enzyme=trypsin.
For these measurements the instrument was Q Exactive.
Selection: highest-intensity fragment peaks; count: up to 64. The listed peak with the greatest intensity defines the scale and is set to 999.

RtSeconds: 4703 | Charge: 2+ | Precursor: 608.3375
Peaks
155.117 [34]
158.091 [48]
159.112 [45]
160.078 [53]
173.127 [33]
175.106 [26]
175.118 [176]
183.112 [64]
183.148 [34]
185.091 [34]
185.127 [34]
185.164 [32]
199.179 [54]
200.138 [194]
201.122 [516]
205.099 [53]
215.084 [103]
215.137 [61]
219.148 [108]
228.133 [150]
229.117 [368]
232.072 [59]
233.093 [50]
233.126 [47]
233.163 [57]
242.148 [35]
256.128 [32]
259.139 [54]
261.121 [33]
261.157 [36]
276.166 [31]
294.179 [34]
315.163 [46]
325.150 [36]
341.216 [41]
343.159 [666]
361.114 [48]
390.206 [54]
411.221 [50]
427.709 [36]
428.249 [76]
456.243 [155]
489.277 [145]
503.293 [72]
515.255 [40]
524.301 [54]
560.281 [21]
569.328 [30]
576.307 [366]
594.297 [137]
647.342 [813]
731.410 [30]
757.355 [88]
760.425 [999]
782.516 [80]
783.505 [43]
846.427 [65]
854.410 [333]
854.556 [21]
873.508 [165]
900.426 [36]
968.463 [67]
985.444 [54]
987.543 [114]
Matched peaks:
| m/z | ion |
|---|---|
| 175.12 | y1 |
| 276.17 | y2 |
| 489.28 | y5 |
| 576.31 | y6 |
| 647.34 | y7 |
| 760.43 | y8 |
| 873.51 | y9 |
| 987.54 | y10 |
| 229.12 | b2 |
| 343.16 | b3 |
| 456.24 | b4 |
| 569.33 | b5 |
| 158.09 | y1-NH3 |
| 259.14 | y2-NH3 |
| 428.25 | y9-H2O^2 |
| 325.15 | b3-H2O |
| 201.12 | a2 |
| 315.16 | a3 |
| 185.13 | LA internal |
| 200.14 | LN-CO internal |
| 228.13 | LN internal |
| 341.22 | LNI internal |
Top hit: DLNILASGGVTR (secure)
Modified residues: none
Theoretical neutral mass: 1214.6619 Da
Precursor mass error: -1.2 ppm
Bond coverage: 8 of 11
Precursor neutral mass: 1214.660 Da
Order not shown by the fragments: D1-L2, G8-V10